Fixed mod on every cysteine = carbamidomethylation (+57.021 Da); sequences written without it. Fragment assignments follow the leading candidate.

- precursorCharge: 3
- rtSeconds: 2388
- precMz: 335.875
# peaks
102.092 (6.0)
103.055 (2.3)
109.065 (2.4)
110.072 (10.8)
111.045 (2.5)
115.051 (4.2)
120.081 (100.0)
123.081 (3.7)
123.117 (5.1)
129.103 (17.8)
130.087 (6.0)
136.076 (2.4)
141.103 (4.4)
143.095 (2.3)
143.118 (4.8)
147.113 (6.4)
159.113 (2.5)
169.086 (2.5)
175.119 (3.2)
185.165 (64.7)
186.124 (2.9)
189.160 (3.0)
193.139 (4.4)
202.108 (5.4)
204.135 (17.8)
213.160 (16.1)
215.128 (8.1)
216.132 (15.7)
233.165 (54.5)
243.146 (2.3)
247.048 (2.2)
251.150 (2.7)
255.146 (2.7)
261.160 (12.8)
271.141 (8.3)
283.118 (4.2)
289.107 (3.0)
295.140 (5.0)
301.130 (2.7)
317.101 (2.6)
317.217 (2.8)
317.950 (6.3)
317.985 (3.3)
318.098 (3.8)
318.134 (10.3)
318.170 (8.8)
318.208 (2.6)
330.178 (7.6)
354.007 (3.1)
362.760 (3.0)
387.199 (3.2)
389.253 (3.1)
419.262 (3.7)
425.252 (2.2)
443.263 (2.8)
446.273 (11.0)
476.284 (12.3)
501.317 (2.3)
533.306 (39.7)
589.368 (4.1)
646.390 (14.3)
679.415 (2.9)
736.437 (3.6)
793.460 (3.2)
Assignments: 120.081: Imm-F, 185.165: a2, 233.165: int IF-28, 533.306: y4, 129.103: y1-18, 204.135: y2, 213.160: b2, 646.390: y5, 261.160: int IF, 446.273: y3, 215.128: y3-17^2, 330.178: int SK(+114.04), 147.113: y1, 130.087: y1-17, 793.460: y6, 387.199: int SK(+114.04)G, 186.124: y2-18, 443.263: int LSK(+114.04), 425.252: int LSK(+114.04)-18
Sequence: VIFLSK(+114.04)GK (confidence 99%)
Mods: a diglycine remnant of ubiquitin on K6
Elemental formula: C47H80N12O12
Backbone bonds with an ion: 6 of 7
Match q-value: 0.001
Source protein: WW domain-binding protein 2 (WBP2, Q969T9)
Species: Homo sapiens
Precursor neutral mass: 1004.603 Da
Residues the ladder does not order: V1-I2

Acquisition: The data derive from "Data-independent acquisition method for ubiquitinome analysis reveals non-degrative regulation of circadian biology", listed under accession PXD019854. organism=Homo sapiens. The study develops a data-independent acquisition workflow for antibody-enriched diGly (ubiquitin remnant) peptides and applies it to TNF signaling and the circadian ubiquitinome in human cell lines. Sample conditions: strain: U2OS; material: cells; treatment: MG132 (proteasome inhibitor); dose: 10 µM; time: 4 h; medium: DMEM with 10% fetal bovine serum; extract: diGly (K-ε-GG) antibody enrichment; fraction: pool P2. Digestion: trypsin. Recorded with HCD fragmentation (instrument: Q Exactive).